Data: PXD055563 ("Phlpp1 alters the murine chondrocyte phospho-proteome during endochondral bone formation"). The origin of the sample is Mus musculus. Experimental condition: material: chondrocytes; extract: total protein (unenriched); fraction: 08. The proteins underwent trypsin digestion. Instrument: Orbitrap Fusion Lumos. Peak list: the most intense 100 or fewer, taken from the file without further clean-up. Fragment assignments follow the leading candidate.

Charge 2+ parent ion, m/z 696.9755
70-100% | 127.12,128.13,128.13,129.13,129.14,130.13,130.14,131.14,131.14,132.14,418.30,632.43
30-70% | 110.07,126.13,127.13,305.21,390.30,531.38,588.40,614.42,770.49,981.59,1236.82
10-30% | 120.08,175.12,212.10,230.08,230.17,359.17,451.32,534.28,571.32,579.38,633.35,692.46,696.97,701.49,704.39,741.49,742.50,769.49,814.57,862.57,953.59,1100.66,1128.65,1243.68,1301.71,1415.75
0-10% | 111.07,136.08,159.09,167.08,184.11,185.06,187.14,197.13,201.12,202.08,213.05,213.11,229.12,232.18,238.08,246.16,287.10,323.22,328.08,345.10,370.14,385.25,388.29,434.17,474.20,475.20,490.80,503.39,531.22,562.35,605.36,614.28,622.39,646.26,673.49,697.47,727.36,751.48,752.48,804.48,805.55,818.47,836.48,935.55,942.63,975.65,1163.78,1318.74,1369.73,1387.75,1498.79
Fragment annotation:
| m/z | ion |
|---|---|
| 418.30 | b1 |
| 129.13 | tag reporter |
| 131.14 | tag reporter |
| 130.13 | tag reporter |
| 128.13 | tag reporter |
| 131.14 | tag reporter |
| 128.13 | tag reporter |
| 132.14 | tag reporter |
| 129.14 | tag reporter |
| 127.12 | tag reporter |
| 130.14 | tag reporter |
| 126.13 | tag reporter |
| 531.38 | b2 |
| 127.13 | tag reporter |
| 390.30 | a1 |
| 588.40 | b3 |
| 305.21 | whole tag |
| 451.32 | y1 |
| 696.97 | precursor++ |
| 701.49 | b4 |
| 692.46 | y3 |
| 814.57 | b5 |
| 579.38 | y2 |
| 862.57 | y5 |
| 975.65 | y6 |
| 942.63 | b6 |
| 673.49 | a4 |
| 503.39 | a2 |
| 562.35 | y2-NH3 |
| 805.55 | y4 |
Sequences that fit:
* [TMTpro]-LLGLLQK[TMTpro]	90%
* [TMTpro]-LLGILQK[TMTpro]	5%
PTMs: a TMTpro tag on the N-terminus and a TMTpro tag on K7; Monoisotopic mass: 1391.9361 Da; Matched intensity: 60%; Bond coverage: 6 of 6; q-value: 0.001